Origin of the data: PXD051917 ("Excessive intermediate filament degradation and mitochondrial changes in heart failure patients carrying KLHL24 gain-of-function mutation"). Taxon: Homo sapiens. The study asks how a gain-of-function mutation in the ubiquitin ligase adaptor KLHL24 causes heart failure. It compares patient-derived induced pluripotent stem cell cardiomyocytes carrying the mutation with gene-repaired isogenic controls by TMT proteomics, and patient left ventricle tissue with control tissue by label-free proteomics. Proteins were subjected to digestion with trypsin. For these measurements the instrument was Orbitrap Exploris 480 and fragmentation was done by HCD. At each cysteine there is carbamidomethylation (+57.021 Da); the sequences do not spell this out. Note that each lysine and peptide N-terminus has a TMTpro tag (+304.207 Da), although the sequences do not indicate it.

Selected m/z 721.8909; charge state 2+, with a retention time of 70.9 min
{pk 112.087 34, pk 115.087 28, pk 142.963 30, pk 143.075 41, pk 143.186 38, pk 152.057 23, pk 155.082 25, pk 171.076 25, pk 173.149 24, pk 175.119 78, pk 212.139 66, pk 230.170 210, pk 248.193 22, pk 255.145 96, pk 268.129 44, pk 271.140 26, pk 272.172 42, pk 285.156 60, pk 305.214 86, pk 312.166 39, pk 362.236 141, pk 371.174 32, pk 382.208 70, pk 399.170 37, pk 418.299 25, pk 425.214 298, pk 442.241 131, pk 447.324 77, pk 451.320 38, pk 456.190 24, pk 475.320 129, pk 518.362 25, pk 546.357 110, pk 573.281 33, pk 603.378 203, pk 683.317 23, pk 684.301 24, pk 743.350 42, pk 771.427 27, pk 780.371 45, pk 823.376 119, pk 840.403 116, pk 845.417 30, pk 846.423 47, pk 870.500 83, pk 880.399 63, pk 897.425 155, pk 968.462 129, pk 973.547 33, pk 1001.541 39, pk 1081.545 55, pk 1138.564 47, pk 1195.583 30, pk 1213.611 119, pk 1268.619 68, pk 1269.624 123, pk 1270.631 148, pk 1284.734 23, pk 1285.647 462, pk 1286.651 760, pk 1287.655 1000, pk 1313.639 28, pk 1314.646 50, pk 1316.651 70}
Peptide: GLAGPP[Oxidation]GMP[Oxidation]GPR
Assignment confidence: 0.75
Fragment matches: 175.119: y1 | 272.172: y2 | 442.241: y4 | 573.281: y5 | 743.350: y7 | 840.403: y8 | 897.425: y9 | 968.462: y10 | 1081.545: y11 | 362.236: b1 | 475.320: b2 | 546.357: b3 | 603.378: b4 | 870.500: b7 | 1001.541: b8 | 255.145: y2-NH3 | 312.166: y3-NH3 | 425.214: y4-NH3 | 823.376: y8-NH3 | 880.399: y9-NH3 | 447.324: a2 | 518.362: a3 | 973.547: a8 | 268.129: int. GPP[Oxidation] | 399.170: int. PP[Oxidation]GM | 112.087: Imm-R-NH3 | 305.214: cleaved tag